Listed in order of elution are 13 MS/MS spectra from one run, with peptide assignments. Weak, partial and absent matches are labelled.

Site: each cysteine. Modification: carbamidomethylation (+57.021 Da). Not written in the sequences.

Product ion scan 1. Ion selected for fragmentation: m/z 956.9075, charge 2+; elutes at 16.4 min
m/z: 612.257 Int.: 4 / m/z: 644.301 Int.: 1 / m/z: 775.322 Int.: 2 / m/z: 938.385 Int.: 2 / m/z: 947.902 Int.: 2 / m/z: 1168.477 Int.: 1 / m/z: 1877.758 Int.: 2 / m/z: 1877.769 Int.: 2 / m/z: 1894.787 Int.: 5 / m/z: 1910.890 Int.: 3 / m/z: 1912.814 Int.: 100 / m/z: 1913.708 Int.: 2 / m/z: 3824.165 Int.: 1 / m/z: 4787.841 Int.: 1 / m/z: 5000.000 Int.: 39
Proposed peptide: GKSENQTTEYYYCNR
Chance of being right: 90%
Formula: C80H117N23O30S | Theoretical neutral mass: 1911.8057 Da | Precursor mass error: -2.8 ppm | Bond coverage: 5 of 14 | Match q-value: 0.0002 | Observed mass: 1911.800 Da | Stretches of unproven order: G1-Q6, T8-E9, Y12-R15
Labelled peaks: y4 612.257, b6 644.301, y5 775.322, y6 938.385, precursor-H2O(2+) 947.902, y8 1168.477, precursor 1912.814

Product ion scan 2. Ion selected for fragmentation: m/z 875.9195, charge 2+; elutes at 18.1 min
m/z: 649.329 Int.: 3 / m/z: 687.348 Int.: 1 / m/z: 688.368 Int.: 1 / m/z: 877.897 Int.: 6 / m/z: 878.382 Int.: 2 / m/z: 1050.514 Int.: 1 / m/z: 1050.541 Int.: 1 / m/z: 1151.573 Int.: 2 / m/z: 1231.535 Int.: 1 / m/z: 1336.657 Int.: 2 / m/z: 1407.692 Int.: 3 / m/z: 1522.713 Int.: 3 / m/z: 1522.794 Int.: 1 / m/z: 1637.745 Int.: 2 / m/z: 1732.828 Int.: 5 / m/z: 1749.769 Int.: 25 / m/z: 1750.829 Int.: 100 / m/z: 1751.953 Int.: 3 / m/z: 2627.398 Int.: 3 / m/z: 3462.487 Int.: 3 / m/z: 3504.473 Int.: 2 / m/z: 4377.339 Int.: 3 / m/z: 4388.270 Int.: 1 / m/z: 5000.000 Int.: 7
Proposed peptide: LDDAGGATSSQVEMNKK
Chance of being right: 90%
Formula: C70H119N21O29S | Theoretical neutral mass: 1749.8203 Da | Precursor mass error: +2.4 ppm | Bond coverage: 8 of 16 | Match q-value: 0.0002 | Observed mass: 1749.824 Da | Stretches of unproven order: G5-A7, S9-V12, M14-K17
Labelled peaks: y5 649.329, y9 1050.514, y10 1151.573, b13 1231.535, y13 1336.657, y14 1407.692, y15 1522.713, y16 1637.745, precursor 1750.829

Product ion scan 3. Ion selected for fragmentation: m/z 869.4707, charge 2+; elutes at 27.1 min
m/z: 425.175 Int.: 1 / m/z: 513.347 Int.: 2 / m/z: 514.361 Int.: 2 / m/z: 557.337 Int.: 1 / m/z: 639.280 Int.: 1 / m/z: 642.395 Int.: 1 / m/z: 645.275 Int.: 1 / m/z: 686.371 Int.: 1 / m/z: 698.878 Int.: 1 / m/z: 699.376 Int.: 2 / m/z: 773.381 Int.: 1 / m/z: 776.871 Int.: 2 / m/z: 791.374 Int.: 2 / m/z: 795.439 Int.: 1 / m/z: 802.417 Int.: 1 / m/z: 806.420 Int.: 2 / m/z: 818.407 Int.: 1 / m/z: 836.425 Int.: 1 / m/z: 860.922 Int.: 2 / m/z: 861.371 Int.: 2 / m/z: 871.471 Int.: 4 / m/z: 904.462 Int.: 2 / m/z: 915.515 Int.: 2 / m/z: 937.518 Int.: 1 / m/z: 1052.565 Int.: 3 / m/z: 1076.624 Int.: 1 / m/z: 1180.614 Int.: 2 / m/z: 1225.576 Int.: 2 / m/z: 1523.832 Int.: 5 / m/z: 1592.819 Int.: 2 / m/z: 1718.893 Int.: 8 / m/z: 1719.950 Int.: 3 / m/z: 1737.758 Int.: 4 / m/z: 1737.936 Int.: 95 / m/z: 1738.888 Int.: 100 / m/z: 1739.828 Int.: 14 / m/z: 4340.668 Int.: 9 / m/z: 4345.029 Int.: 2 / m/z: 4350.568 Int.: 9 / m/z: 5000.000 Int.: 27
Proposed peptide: VDKITEHLCEPLRK
Chance of being right: 90%
Formula: C75H128N22O23S | Theoretical neutral mass: 1736.9243 Da | Precursor mass error: +1.4 ppm | Bond coverage: 7 of 13 | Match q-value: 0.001 | Observed mass: 1736.927 Da | Stretches of unproven order: V1-D2, K3-T5, P11-K14
Labelled peaks: y4 513.347, b5 557.337, y5 642.395, b6 686.371, y6 802.417, y7 915.515, y8 1052.565, b10 1225.576, y12 1523.832, precursor 1737.936

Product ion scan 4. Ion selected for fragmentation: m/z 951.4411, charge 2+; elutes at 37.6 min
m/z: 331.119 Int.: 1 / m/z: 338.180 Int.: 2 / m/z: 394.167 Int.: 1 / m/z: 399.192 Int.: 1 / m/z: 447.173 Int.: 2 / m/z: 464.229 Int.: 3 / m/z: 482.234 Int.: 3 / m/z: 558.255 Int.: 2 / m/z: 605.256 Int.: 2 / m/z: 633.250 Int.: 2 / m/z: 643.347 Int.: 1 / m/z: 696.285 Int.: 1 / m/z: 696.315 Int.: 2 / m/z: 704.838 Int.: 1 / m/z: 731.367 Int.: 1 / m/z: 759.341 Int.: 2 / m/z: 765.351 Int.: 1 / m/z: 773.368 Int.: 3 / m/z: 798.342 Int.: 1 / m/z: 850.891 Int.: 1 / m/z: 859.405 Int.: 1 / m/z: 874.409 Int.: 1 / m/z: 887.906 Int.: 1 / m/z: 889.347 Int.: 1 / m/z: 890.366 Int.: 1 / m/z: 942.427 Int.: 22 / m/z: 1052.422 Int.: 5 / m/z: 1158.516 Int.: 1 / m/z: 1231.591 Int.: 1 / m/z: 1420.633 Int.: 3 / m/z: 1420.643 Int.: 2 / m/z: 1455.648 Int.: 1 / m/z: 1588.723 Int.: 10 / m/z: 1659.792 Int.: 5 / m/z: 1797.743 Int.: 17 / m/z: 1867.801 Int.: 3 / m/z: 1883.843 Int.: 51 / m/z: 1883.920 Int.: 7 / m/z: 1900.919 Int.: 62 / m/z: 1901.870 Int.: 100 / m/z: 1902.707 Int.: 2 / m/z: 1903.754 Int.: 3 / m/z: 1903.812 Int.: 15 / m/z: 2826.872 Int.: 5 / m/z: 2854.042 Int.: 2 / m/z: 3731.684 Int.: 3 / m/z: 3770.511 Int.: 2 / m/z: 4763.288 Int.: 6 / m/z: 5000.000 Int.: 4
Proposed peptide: QGQPAPGHTGAGFWGDYR
Chance of being right: 90%
Formula: C85H116N26O25 | Theoretical neutral mass: 1900.8605 Da | Precursor mass error: +3.8 ppm | Bond coverage: 6 of 17 | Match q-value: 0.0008 | Observed mass: 1900.868 Da | Stretches of unproven order: Q1-Q3, P4-A5, P6-H8, G10-F13, W14-D16, Y17-R18
Labelled peaks: y2 338.180, b4-NH3 394.167, b5-H2O 464.229, b5 482.234, y5 696.315, b8 773.368, b9 874.409, precursor-H2O(2+) 942.427, y13 1420.643, y15 1588.723, precursor 1901.870

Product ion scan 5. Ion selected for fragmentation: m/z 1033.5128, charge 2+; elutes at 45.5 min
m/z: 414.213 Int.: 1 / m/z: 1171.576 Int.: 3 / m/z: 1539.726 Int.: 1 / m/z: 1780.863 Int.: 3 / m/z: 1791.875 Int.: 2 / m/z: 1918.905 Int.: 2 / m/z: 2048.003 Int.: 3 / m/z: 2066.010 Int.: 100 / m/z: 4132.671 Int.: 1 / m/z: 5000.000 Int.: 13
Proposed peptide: VWQLGSSHPNFTLEGHEK
Chance of being right: 60%
Runners-up: other (prob. 40%)
Observed mass: 2065.011 Da
Labelled peaks: b3 414.213, y10 1171.576, y14 1539.726, y16 1780.863, precursor 2066.010

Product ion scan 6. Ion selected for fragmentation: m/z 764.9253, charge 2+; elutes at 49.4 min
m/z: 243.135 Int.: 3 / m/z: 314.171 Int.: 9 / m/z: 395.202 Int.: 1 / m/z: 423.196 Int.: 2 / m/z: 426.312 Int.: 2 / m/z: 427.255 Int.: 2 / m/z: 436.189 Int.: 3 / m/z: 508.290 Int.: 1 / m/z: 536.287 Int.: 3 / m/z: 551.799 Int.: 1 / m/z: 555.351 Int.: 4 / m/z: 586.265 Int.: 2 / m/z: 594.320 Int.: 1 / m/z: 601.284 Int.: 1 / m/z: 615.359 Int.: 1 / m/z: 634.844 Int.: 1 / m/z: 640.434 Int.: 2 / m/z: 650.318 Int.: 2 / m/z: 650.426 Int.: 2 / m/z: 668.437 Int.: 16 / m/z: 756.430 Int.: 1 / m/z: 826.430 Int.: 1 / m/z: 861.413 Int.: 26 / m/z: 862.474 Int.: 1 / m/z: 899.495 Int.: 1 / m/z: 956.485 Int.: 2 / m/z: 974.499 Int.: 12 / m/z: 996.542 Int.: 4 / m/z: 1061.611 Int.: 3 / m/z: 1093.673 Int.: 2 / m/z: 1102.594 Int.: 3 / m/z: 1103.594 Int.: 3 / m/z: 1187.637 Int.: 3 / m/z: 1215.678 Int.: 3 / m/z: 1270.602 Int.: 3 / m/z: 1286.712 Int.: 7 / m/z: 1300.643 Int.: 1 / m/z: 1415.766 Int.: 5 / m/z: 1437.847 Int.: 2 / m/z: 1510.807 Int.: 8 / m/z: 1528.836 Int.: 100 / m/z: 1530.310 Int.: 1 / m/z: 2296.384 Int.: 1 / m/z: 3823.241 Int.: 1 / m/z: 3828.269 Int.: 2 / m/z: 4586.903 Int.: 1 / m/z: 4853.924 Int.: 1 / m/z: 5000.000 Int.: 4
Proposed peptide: LEALKLPNTICEK
Chance of being right: 99%
Formula: C67H117N17O21S | Theoretical neutral mass: 1527.8331 Da | Precursor mass error: +1.9 ppm | Bond coverage: 8 of 12 | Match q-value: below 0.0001 | Observed mass: 1527.836 Da | Stretches of unproven order: P7-N8, T9-I10, C11-K13
Labelled peaks: b2 243.135, b3 314.171, internal ALKL 426.312, b4 427.255, y3 436.189, y9(2+) 551.799, b5 555.351, internal PNTIC 586.265, y5 650.318, b6-H2O 650.426, b6 668.437, y7 861.413, y8-H2O 956.485, y8 974.499, b10 1093.673, y9 1102.594, y9 iso1 1103.594, y10 1215.678, y11 1286.712, y12 1415.766, precursor 1528.836

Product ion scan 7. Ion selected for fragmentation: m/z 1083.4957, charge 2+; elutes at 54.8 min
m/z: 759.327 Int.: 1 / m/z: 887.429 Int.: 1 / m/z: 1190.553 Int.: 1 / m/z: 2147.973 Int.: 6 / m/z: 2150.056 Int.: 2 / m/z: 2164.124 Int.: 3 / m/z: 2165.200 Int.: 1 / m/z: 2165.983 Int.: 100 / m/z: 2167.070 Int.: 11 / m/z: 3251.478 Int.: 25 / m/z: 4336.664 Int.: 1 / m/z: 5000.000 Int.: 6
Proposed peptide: GTNFVDENVTAMKEYEYR
Chance of being right: 60%
Runners-up: other (prob. 40%)
Observed mass: 2164.977 Da
Labelled peaks: y5 759.327, y6 887.429, y9 1190.553, precursor 2165.983

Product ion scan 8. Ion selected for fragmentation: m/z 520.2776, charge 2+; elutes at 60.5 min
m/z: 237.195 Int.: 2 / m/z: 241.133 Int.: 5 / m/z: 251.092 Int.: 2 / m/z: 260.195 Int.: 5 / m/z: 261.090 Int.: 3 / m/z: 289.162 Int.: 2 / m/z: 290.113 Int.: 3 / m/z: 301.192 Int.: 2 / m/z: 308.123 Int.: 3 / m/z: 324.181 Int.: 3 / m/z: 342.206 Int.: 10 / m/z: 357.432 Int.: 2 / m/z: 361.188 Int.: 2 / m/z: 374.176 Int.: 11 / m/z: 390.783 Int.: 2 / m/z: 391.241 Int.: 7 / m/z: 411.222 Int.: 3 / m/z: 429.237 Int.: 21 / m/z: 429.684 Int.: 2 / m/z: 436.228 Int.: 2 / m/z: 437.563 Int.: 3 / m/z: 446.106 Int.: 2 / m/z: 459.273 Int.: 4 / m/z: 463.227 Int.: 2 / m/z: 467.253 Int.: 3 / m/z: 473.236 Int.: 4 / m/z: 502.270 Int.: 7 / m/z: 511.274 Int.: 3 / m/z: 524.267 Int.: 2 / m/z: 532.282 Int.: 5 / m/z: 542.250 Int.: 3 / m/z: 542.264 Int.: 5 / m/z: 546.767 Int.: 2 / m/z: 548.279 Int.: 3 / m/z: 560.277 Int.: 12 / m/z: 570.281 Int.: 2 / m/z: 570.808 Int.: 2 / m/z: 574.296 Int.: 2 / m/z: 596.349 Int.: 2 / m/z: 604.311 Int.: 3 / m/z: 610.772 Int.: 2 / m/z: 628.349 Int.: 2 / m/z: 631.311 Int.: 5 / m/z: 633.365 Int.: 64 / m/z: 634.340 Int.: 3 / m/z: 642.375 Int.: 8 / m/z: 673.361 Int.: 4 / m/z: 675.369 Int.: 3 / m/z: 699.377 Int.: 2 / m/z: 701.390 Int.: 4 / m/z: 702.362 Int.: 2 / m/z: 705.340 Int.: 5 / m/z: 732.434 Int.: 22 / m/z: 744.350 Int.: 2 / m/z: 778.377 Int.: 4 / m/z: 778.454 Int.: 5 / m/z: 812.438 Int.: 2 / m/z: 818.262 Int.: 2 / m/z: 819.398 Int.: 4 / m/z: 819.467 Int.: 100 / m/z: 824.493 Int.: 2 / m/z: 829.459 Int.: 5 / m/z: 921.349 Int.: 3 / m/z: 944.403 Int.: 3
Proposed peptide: GYSVLEMIK
Chance of being right: 98%
Formula: C47H78N10O14S | Theoretical neutral mass: 1038.5420 Da | Precursor mass error: -1.3 ppm | Bond coverage: 5 of 8 | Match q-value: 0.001 | Observed mass: 1038.541 Da | Stretches of unproven order: G1-Y2, L5-E6, I8-K9
Labelled peaks: y2 260.195, internal EM 261.090, b3-H2O 290.113, b3 308.123, internal VLE 342.206, internal LEM 374.176, y3 391.241, internal SVLE 429.237, b5-H2O 502.270, precursor-H2O(2+) 511.274, b6-H2O 631.311, y5 633.365, y6 732.434, y7 819.467

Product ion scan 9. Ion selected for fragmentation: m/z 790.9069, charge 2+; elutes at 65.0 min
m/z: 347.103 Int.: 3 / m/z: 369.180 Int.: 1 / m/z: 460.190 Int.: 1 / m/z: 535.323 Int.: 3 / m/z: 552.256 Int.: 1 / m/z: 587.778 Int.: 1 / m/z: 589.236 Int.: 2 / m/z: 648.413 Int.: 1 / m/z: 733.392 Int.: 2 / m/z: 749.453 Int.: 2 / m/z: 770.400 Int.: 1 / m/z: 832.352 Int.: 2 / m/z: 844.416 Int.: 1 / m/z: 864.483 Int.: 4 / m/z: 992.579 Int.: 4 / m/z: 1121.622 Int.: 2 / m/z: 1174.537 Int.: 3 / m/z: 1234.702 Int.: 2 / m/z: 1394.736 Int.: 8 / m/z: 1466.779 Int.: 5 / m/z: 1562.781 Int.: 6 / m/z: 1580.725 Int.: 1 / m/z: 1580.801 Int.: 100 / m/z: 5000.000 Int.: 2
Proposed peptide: DACLEKDTIGAFLK
Chance of being right: 99%
Formula: C69H113N17O23S | Theoretical neutral mass: 1579.7916 Da | Precursor mass error: +4.8 ppm | Bond coverage: 11 of 13 | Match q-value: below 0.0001 | Observed mass: 1579.799 Da | Stretches of unproven order: F12-K14
Labelled peaks: b3 347.103, b4 460.190, y5 535.323, b10(2+) 552.256, b11(2+) 587.778, b5 589.236, y6 648.413, y13(2+) 733.392, y7 749.453, b7 832.352, y8 864.483, y9 992.579, y10 1121.622, b11 1174.537, y11 1234.702, y12 1394.736, precursor 1580.801

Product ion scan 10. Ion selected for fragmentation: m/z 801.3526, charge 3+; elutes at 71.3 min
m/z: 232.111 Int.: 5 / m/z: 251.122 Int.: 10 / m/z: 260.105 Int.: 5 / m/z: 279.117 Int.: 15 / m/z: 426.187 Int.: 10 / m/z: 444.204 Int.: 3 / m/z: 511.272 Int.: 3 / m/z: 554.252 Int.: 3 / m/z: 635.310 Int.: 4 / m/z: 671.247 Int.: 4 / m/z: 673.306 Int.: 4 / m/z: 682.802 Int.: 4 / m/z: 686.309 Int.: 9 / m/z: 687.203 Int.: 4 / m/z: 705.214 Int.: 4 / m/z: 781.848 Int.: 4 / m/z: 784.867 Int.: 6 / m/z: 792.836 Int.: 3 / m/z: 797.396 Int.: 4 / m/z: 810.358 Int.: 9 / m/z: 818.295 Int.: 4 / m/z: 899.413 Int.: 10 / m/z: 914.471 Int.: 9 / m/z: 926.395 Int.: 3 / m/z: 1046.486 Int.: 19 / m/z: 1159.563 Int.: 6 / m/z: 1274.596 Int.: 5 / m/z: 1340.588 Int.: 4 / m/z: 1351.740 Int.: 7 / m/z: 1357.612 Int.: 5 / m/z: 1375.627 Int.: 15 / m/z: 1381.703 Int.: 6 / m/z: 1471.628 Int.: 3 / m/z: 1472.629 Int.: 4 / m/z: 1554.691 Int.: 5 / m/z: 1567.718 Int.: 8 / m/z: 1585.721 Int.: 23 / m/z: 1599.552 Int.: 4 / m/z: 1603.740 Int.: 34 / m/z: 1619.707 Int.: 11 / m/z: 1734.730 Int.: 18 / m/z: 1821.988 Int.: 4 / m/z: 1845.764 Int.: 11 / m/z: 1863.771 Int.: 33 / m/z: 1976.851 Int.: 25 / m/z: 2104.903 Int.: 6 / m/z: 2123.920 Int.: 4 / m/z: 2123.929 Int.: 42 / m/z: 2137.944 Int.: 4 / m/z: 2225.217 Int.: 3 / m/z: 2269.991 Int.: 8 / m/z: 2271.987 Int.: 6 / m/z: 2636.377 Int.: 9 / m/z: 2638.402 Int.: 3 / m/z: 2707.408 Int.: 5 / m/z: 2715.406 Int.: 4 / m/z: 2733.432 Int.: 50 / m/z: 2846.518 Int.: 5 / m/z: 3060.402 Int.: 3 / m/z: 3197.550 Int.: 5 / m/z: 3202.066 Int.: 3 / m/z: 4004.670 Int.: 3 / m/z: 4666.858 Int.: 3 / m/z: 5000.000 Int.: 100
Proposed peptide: MFFIEDGQCDIFVNNQCHK
Chance of being right: 99%
Formula: C104H152N28O32S3 | Theoretical neutral mass: 2401.0290 Da | Precursor mass error: +2.9 ppm | Bond coverage: 12 of 18 | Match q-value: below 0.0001 | Observed mass: 2401.036 Da | Stretches of unproven order: M1-F2, Q8-C9, V13-N14, N15-Q16, C17-K19
Labelled peaks: a2 251.122, b2 279.117, b3 426.187, y3 444.204, y4-H2O 554.252, y5 686.309, y12(2+) 781.848, y13(2+) 810.358, y7 899.413, y8 1046.486, y9 1159.563, y10 1274.596, y13 1619.707, y14 1734.730, y15-H2O 1845.764, y15 1863.771, y16 1976.851, y17 2123.929

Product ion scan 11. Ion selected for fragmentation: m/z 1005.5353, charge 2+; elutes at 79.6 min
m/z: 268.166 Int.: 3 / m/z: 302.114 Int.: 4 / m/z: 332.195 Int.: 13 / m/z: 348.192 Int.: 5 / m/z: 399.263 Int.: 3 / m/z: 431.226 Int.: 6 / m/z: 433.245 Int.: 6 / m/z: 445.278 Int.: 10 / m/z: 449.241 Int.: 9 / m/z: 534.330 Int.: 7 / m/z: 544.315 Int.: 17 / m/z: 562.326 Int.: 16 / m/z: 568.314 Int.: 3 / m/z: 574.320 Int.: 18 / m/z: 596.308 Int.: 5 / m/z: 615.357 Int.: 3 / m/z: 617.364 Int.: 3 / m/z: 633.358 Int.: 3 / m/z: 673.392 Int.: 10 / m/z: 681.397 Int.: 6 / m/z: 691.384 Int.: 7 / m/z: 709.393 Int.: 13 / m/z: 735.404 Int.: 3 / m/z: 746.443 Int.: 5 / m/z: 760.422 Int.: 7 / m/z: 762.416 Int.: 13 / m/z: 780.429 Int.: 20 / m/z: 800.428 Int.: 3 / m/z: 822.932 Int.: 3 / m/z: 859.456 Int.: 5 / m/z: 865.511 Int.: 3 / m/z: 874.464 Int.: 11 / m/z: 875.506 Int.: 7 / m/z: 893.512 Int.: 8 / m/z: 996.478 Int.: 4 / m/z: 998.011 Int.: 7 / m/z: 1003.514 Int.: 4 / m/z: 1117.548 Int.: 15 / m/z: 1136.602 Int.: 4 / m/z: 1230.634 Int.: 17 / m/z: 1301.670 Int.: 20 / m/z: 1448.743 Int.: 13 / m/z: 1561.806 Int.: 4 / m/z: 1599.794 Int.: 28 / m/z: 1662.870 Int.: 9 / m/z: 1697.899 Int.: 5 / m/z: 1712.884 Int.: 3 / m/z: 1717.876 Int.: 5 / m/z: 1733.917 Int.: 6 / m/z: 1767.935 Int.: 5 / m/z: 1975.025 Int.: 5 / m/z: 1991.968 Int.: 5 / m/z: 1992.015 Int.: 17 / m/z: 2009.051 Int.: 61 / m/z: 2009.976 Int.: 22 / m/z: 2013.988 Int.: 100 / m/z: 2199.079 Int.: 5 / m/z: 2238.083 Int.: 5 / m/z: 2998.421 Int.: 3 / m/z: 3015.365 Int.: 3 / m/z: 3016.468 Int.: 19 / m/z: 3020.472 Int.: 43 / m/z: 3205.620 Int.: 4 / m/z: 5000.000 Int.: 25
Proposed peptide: YLATLFALSENNVEIGQK
Chance of being right: 99%
Formula: C91H144N22O29 | Theoretical neutral mass: 2009.0470 Da | Precursor mass error: +4.5 ppm | Bond coverage: 11 of 17 | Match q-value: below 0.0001 | Observed mass: 2009.056 Da | Stretches of unproven order: Y1-L2, S9-N12, G16-K18
Labelled peaks: y3 332.195, b3 348.192, internal LATL 399.263, b4-H2O 431.226, internal ATLF 433.245, y4 445.278, b4 449.241, a5 534.330, b5-H2O 544.315, b5 562.326, y5 574.320, y6 673.392, a6 681.397, b6-H2O 691.384, b6 709.393, b7-H2O 762.416, b7 780.429, y15-H2O(2+) 822.932, b8-H2O 875.506, b8 893.512, y10 1117.548, y11 1230.634, y12 1301.670, y13 1448.743, y14 1561.806, y15 1662.870, b16-H2O 1717.876, y16 1733.917

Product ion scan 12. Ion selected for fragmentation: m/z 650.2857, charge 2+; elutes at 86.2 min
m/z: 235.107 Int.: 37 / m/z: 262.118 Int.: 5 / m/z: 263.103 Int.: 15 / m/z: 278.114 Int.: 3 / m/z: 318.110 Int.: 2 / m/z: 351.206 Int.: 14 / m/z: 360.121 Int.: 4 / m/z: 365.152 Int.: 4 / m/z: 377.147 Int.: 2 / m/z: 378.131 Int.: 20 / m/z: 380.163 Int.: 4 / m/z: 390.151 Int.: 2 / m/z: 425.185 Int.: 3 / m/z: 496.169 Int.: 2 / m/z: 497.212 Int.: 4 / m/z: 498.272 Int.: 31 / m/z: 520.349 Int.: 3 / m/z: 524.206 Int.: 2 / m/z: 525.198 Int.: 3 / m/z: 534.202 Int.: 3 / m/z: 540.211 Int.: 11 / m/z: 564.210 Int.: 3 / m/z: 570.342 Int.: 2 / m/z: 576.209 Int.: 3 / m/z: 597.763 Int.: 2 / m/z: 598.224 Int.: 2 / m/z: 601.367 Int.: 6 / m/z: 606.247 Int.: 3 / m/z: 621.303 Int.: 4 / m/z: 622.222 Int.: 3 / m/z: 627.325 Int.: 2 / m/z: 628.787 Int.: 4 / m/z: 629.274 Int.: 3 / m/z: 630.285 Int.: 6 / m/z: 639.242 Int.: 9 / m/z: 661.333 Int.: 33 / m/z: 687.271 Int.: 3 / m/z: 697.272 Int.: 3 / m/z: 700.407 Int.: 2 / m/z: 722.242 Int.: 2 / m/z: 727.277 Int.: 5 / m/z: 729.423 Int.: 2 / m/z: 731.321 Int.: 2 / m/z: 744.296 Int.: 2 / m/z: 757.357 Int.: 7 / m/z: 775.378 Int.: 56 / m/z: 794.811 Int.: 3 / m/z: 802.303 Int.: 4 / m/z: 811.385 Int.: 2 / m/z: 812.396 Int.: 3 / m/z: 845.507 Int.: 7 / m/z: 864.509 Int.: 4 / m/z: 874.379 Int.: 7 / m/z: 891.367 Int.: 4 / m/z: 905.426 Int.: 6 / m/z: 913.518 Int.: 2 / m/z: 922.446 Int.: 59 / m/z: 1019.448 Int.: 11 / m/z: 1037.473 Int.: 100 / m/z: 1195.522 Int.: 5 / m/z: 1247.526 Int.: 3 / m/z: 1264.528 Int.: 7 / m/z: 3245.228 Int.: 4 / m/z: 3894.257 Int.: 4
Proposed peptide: DFDFNYFGFK
Chance of being right: 99%
Formula: C65H78N12O17 | Theoretical neutral mass: 1298.5608 Da | Precursor mass error: -3.0 ppm | Bond coverage: 6 of 9 | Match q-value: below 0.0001 | Observed mass: 1298.557 Da | Stretches of unproven order: D1-F2, G8-K10
Labelled peaks: a2 235.107, internal FN 262.118, b2 263.103, internal NY 278.114, y3 351.206, b3-H2O 360.121, internal DFN 377.147, b3 378.131, internal FNY 425.185, y4 498.272, b4 525.198, internal DFNY 540.211, b5-NH3 622.222, b5 639.242, y5 661.333, y6 775.378, b6 802.303, y7-NH3 905.426, y7 922.446, y8 1037.473

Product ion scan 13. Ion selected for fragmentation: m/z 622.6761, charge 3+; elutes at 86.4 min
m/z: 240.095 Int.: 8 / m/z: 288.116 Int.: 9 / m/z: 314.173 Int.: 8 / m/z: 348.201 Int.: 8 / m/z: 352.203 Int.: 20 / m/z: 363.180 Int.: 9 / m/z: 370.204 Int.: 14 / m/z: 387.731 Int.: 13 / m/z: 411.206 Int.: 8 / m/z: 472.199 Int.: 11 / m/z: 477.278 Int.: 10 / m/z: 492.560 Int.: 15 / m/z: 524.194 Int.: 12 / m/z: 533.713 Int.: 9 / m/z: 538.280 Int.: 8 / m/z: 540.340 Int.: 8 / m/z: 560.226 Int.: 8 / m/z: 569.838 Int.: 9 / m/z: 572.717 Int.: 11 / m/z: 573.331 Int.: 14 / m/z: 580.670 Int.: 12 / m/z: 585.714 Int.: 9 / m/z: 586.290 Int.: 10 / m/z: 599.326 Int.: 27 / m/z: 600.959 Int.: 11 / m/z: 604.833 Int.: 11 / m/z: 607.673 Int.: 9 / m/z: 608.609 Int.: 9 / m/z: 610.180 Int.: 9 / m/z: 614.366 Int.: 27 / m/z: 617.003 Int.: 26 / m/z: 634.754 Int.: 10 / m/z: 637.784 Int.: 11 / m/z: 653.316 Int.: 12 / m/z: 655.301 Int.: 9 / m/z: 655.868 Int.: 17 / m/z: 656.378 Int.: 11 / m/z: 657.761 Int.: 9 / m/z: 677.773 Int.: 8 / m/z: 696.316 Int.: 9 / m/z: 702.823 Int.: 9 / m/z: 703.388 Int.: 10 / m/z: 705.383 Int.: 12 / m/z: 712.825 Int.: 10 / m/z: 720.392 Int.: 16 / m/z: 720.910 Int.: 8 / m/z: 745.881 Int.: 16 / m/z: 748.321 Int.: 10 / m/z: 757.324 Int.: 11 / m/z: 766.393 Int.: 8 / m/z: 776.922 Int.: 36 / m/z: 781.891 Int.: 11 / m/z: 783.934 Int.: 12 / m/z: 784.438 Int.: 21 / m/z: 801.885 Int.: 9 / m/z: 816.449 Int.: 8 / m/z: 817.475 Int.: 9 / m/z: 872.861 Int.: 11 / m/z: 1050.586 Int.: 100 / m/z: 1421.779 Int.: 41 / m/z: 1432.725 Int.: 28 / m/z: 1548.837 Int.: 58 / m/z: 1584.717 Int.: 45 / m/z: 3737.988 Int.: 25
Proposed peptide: WLQQLFPHLCLAALR
Chance of being right: 90%
Formula: C88H136N24O19S | Theoretical neutral mass: 1865.0134 Da | Precursor mass error: -3.7 ppm | Bond coverage: 6 of 14 | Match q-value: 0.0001 | Observed mass: 1865.006 Da | Stretches of unproven order: W1-L2, H8-L9, C10-R15
Labelled peaks: internal PHL 348.201, y6(2+) 352.203, b3-NH3 411.206, y8(2+) 477.278, b4-H2O 538.280, y10(2+) 599.326, precursor-NH3(3+) 617.003, y11(2+) 655.868, y6 703.388, b12-NH3(2+) 745.881, y13(2+) 783.934, y13(2+) iso1 784.438, b6 816.449, y9 1050.586, y12-NH3 1421.779

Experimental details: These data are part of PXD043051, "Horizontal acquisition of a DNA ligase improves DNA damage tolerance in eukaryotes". Species sampled: Adineta vaga. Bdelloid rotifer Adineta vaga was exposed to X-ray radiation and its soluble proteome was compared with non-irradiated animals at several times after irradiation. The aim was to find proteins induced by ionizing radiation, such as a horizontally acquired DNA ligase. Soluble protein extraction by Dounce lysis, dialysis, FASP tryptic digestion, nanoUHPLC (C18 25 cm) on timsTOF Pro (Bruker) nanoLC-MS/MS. Experimental condition: material: whole animal soluble protein extract. Digested with trypsin. What were the spectra measured on? timsTOF Pro.